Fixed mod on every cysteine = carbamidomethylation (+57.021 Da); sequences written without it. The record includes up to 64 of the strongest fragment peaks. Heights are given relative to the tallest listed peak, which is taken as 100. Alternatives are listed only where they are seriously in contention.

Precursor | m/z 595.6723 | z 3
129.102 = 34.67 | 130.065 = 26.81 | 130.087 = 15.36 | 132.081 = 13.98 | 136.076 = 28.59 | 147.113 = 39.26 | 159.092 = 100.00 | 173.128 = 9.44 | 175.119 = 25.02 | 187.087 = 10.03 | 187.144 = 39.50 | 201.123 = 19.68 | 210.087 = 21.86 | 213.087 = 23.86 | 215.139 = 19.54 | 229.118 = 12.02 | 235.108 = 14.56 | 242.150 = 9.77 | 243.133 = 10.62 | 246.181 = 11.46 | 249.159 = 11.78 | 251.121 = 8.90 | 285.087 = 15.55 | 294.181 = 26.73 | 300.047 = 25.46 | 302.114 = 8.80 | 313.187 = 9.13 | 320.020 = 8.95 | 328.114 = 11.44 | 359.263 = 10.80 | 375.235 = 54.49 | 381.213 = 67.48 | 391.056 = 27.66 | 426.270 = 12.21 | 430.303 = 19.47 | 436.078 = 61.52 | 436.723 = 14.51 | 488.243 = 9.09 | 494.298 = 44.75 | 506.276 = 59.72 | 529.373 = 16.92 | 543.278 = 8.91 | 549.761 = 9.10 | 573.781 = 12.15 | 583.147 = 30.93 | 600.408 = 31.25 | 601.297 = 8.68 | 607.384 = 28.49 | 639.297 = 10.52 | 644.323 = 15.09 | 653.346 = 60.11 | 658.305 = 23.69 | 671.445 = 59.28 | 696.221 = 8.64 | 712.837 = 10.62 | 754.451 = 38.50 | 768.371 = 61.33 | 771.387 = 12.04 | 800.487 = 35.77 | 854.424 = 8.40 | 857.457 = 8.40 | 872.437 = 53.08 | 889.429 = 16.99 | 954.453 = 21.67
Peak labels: y_1 at 147.113; y_2 at 246.181; y_3 at 359.263; y_4 at 430.303; y_5 at 529.373; y_6 at 600.408; y_7 at 671.445; y_8 at 800.487; b_2 at 215.139; b_6 at 644.323; b_8 at 872.437; b_8^2 at 436.723; y_1-H2O at 129.102; y_1-NH3 at 130.087; b_8-H2O at 854.424; a_2 at 187.144; int. AAV at 242.150; int. AAVA at 313.187
Interpretation: TLKDGELDLEAAVALVK
Reliability: confident
Formula: C79H137N19O27
Monoisotopic mass: 1783.9931 Da
Intensity explained: 28%
Bond coverage: 11 of 16
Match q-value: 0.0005
Measured neutral mass: 1783.995 Da

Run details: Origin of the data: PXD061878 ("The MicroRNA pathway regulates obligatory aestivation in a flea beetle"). The sample was sourced from Psylliodes chrysocephalus. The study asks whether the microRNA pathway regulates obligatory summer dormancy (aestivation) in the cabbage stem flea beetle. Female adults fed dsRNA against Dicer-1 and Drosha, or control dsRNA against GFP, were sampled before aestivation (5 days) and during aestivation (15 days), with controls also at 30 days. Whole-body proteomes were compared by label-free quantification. Experimental condition: material: whole body, adult females (pool of 4). Proteins were cut into peptides with trypsin. The instrument in this experiment was Q Exactive; ions were fragmented by HCD.